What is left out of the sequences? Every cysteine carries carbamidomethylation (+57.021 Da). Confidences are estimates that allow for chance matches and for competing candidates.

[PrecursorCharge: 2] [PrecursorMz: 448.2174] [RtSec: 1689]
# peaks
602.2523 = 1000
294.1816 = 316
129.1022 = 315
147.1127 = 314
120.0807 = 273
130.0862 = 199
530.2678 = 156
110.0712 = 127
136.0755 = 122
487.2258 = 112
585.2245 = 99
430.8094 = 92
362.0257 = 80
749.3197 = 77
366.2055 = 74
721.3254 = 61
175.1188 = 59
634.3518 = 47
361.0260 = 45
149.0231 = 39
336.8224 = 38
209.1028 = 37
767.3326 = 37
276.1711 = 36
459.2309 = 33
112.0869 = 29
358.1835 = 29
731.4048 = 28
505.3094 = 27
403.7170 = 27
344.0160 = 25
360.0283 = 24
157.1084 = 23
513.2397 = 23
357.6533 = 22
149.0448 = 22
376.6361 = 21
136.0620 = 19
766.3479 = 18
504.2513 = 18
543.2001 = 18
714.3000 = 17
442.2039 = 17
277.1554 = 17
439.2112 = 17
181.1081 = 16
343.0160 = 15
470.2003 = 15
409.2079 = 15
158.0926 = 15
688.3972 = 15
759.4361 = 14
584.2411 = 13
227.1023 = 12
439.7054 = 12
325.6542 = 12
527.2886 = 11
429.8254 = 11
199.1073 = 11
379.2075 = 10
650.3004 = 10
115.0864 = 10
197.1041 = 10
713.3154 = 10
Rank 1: RGSGEDFK, probability 95%
Calculated mass: 894.4195 Da | Matched intensity: 67% | Cleavages seen: 4 of 7 | Protein match: Methylthioribose-1-phosphate isomerase (mtnA, A0A857DII7) | Protein positions: 65-72 | Taxon: Dehalobacter restrictus | Measured neutral mass: 894.420 Da | Order not fixed by the main ion series: R1-G4
Peak labels:
602.2523 b6
294.1816 y2
129.1022 y1-H2O
147.1127 y1
120.0807 F immonium
130.0862 y1-NH3
487.2258 b5
585.2245 b6-NH3
749.3197 b7
721.3254 a7
276.1711 y2-H2O
459.2309 a5
112.0869 R-NH3 immonium
358.1835 b4
277.1554 y2-NH3
439.2112 p-H2O++
470.2003 b5-NH3
409.2079 y3
584.2411 b6-H2O
439.7054 p-NH3++
197.1041 b2-NH3

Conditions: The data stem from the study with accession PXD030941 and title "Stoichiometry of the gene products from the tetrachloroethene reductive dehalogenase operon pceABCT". Sampled organism(s): Dehalobacter restrictus. Proteins were proteolysed with trypsin. Measured on Orbitrap Exploris 480 (HCD).